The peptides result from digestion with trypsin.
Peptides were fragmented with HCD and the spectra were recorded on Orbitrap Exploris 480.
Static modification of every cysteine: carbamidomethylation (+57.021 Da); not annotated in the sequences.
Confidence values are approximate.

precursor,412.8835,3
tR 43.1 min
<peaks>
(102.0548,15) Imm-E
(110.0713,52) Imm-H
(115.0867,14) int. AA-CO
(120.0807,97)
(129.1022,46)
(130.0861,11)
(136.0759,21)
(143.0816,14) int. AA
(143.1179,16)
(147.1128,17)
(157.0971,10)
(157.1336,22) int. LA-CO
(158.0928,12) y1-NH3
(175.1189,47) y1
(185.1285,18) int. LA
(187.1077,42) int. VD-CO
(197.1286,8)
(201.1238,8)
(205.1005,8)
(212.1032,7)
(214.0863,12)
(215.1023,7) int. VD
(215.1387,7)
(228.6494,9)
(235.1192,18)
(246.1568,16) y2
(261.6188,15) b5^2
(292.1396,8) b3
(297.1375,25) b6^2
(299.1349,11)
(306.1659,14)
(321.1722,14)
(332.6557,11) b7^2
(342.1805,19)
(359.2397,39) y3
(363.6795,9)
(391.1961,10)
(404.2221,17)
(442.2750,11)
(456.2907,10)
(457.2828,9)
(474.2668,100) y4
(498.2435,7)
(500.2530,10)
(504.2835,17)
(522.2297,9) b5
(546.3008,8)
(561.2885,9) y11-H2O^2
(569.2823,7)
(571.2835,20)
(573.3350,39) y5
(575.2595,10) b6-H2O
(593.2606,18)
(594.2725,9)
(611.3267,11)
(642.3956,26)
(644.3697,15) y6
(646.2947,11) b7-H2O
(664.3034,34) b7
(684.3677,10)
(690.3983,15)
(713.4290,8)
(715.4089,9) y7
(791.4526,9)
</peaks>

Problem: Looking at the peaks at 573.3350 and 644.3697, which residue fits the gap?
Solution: The match is alanine (A): gap 71.0347, residue mass 71.0371.

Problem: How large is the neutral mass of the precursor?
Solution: Neutral mass: 1235.629 Da; formula: (m/z − 1.00728) × 3.

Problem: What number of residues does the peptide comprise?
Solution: A total of 12 residues.

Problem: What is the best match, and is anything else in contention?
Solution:
  PGHTEAAVDLAR [99%]

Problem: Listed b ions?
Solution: b3, b5, b6 and b7.

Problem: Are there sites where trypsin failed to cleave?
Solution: Zero.

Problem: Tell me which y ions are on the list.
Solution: y1, y2, y3, y4, y5, y6 and y7.